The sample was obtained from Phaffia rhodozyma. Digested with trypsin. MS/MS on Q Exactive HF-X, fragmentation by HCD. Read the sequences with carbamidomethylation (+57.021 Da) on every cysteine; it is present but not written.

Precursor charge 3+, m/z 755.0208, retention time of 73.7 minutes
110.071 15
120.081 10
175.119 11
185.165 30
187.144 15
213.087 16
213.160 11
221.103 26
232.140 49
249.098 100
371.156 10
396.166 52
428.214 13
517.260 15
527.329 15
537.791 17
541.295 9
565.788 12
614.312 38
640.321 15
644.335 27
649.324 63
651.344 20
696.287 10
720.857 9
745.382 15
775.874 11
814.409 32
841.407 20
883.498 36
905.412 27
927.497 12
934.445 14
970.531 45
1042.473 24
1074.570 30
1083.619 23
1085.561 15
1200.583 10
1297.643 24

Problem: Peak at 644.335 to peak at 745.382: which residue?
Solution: The difference is 101.047, which corresponds to threonine (T), residue mass 101.048.

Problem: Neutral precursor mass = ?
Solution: Neutral mass = 3 × (m/z − 1.00728) = 2262.041 Da.

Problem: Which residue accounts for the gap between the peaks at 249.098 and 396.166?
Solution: The gap equals 147.068 and corresponds to phenylalanine (F), which has a residue mass of 147.068.

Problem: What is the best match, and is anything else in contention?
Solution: (-17.03)-QHFWNQGVQIHCTPTVDGR, 99%

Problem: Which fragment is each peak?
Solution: 175.119 (y1+) | 232.140 (y2+) | 644.335 (y6+) | 745.382 (y7+) | 905.412 (y8+) | 1042.473 (y9+) | 841.407 (y15++) | 934.445 (y16++) | 249.098 (b2+) | 396.166 (b3+) | 696.287 (b5+) | 775.874 (y14-NH3++) | 221.103 (a2+) | 110.071 (imm(H)) | 120.081 (imm(F))
Probably mixed in: VIPDGTIYGAQFTK (2+), giving 213.160 (b2+) | 651.344 (y6+) | 814.409 (y7+) | 927.497 (y8+) | 1085.561 (y10+) | 1200.583 (y11+) | 1297.643 (y12+)